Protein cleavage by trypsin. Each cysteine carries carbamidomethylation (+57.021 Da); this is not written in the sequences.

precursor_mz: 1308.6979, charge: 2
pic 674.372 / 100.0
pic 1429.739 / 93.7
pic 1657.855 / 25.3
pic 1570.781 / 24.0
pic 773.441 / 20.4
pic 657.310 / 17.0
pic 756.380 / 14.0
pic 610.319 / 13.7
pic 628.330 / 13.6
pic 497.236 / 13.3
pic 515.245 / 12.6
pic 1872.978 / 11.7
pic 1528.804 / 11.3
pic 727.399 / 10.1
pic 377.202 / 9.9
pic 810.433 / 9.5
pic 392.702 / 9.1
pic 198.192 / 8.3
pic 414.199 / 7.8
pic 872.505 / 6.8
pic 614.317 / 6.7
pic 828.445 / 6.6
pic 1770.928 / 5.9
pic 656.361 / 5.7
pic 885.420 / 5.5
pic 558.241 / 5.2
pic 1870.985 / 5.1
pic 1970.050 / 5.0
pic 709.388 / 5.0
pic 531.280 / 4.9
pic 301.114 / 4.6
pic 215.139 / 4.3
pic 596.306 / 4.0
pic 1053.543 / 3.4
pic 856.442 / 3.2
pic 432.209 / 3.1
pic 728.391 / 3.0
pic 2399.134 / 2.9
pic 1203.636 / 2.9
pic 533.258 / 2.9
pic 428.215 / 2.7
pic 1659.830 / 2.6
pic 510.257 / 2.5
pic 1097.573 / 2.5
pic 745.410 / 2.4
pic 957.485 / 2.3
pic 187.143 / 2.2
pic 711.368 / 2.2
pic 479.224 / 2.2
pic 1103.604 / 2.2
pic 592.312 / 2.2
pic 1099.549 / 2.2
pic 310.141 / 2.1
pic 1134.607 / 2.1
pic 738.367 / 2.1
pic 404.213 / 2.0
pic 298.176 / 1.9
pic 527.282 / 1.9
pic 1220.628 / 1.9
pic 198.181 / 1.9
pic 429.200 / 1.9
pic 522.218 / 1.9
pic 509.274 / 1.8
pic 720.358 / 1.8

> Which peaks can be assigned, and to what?
674.372: y6+; 1429.739: y13+; 1657.855: y15+; 773.441: y7+; 657.310: int PETTEV; 628.330: b7-H2O+; 515.245: b6-H2O+; 1528.804: y14+; 727.399: b8-H2O+; 377.202: y3+; 872.505: y8+; 828.445: b9-H2O+; 1770.928: y16+; 656.361: y6-H2O+; 558.241: int PETTE; 215.139: b2+; 1203.636: y11+; 533.258: b6+; 428.215: b5-H2O+; 745.410: b8+; 187.143: a2+; 298.176: int VPT; 429.200: int PETT

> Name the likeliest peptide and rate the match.
TISSGSIVTIEVPETTEVVPTVTEK
Confidence in the match: near certain, 99%
Other possibilities: nothing close